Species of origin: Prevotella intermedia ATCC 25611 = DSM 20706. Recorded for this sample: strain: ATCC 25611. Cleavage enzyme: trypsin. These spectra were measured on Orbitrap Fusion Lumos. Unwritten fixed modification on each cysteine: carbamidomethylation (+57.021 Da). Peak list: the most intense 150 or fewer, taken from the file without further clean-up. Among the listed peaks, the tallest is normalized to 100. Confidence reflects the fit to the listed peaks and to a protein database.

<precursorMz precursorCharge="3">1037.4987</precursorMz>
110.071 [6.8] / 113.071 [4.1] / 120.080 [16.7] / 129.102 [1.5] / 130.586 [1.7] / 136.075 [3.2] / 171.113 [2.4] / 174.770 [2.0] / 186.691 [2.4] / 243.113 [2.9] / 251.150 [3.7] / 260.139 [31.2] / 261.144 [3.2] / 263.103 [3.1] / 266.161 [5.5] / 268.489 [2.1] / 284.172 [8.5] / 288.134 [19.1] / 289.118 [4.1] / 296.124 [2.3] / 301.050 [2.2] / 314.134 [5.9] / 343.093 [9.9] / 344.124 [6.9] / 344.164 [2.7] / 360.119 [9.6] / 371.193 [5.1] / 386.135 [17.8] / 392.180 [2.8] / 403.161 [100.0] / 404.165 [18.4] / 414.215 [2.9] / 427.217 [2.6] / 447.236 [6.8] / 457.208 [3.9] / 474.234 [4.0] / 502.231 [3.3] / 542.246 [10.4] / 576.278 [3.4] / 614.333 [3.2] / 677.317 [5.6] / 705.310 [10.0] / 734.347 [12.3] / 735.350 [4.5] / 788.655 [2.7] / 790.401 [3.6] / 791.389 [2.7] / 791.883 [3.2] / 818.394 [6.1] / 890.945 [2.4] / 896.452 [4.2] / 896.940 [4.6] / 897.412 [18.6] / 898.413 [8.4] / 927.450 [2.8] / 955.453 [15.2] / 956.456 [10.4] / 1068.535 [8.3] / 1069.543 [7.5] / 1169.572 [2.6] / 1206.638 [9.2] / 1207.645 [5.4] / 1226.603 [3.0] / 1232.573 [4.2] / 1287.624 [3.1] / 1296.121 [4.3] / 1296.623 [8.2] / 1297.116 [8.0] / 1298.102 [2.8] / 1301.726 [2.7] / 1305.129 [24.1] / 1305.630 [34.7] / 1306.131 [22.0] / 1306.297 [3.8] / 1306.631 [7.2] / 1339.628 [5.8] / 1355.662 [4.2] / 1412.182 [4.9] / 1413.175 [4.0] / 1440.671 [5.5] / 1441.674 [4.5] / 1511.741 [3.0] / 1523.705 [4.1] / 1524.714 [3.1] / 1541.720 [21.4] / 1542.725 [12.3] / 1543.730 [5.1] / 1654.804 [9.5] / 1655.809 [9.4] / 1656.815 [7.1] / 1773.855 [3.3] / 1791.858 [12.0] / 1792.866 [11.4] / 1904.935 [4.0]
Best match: (+26.02)-NFDVPTDLDYLHITTNNTIYGTEYHK
ID confidence: 0.85
Theoretical neutral mass: 3109.4669 Da
Precursor error: +2.4 ppm
Explained intensity: 76%
Bonds covered: 15 of 25
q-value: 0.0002
Protein match: Phosphoserine aminotransferase (serC, A0A2D3L5L3)
Species: Prevotella intermedia
Neutral mass: 3109.474 Da
Interpreted peaks: {"284.17": "y2", "447.24": "y3", "576.28": "y4", "677.32": "y5", "734.35": "y6", "897.41": "y7", "1339.63": "y11", "1440.67": "y12", "1541.72": "y13", "1654.80": "y14", "1791.86": "y15", "1904.94": "y16", "1305.13": "y22^2", "1412.18": "y24^2", "288.13": "b2", "403.16": "b3", "502.23": "b4", "129.10": "y1-H2O", "266.16": "y2-H2O", "1523.71": "y13-H2O", "1773.86": "y15-H2O", "1296.12": "y22-H2O^2", "1296.62": "y22-NH3^2", "386.14": "b3-NH3", "113.07": "a1", "260.14": "a2", "474.23": "a4", "251.15": "int LH", "263.10": "int FD", "296.12": "int PTD-H2O", "314.13": "int PTD", "392.18": "int LDY", "414.22": "int YLH", "427.22": "int PTDL", "542.25": "int PTDLD", "705.31": "int PTDLDY", "110.07": "immonium H", "120.08": "immonium F", "136.08": "immonium Y", "261.14": "a2+i", "404.17": "b3+i", "735.35": "y6+i", "898.41": "y7+i", "1297.12": "y22-NH3^2+i", "1305.63": "y22^2+i", "1306.13": "y22^2+2i", "1306.63": "y22^2+3i", "1441.67": "y12+i", "1524.71": "y13-H2O+i", "1542.73": "y13+i", "1543.73": "y13+2i", "1655.81": "y14+i", "1656.82": "y14+2i", "1792.87": "y15+i"}